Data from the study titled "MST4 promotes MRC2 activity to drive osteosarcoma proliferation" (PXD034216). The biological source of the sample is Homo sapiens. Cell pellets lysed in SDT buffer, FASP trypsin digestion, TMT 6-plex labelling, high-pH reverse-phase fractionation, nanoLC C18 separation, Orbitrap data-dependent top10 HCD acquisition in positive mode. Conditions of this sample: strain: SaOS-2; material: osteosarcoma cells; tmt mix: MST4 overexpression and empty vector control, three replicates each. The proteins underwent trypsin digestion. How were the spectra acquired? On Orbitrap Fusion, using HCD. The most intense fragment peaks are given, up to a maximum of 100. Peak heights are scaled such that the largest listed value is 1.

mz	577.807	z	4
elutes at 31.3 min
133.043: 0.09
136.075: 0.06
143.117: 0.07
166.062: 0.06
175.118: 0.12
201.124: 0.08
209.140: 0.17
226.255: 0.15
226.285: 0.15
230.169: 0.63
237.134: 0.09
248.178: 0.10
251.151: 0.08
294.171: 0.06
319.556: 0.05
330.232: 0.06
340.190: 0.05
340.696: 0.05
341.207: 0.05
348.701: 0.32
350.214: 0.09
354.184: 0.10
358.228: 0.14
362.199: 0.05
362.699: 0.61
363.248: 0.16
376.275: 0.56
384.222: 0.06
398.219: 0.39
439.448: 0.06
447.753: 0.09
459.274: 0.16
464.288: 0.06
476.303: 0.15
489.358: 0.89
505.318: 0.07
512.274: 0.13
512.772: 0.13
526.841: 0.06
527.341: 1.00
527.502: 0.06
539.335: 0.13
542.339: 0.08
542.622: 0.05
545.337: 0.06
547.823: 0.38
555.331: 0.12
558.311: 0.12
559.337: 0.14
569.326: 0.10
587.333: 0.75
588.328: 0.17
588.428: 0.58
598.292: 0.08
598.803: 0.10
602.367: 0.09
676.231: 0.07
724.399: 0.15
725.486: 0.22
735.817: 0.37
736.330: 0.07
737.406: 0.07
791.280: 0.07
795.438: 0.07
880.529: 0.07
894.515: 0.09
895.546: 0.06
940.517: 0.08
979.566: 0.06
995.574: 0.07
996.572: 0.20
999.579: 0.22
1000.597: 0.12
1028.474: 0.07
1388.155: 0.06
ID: [+229.1629]-QTQHAVEGDC[+57.0215]DIHVLK[+229.1629], 99%
Mods: a TMT 6/10/11-plex tag on the N-terminus, carbamidomethylation on C10 and a TMT 6/10/11-plex tag on K16 | Molecular formula: C93[13C]8H164N26[15N]2O31S | Calculated mass: 2307.2047 Da | Intensity explained: 55% | Bonds covered: 13 of 15 | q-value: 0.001 | Protein: Alpha-2-HS-glycoprotein (AHSG, P12763) | Location: 105-120 | Organism: Bos taurus | Neutral mass: 2307.199 Da | Specificity: one end was not made by the enzyme | Residues whose order the peaks leave open: G8-D9, C10-D11
Ion assignments: [(489.358, "y2"), (587.333, "b3"), (230.169, "cleaved tag"), (362.699, "b4 2+"), (588.428, "y3"), (376.275, "y1"), (398.219, "b5 2+"), (735.817, "b11 2+"), (725.486, "y4"), (209.140, "internal-HV-CO"), (459.274, "b2"), (363.248, "y4 2+"), (724.399, "b4"), (358.228, "b1"), (559.337, "a3"), (512.772, "b7 2+ isotope"), (512.274, "b7 2+"), (569.326, "b3-H2O"), (354.184, "b4-NH3 2+"), (133.043, "imm C(cam)"), (237.134, "internal-HV"), (447.753, "b6 2+"), (251.151, "internal-IH"), (598.292, "b9 2+"), (795.438, "b5"), (330.232, "a1")]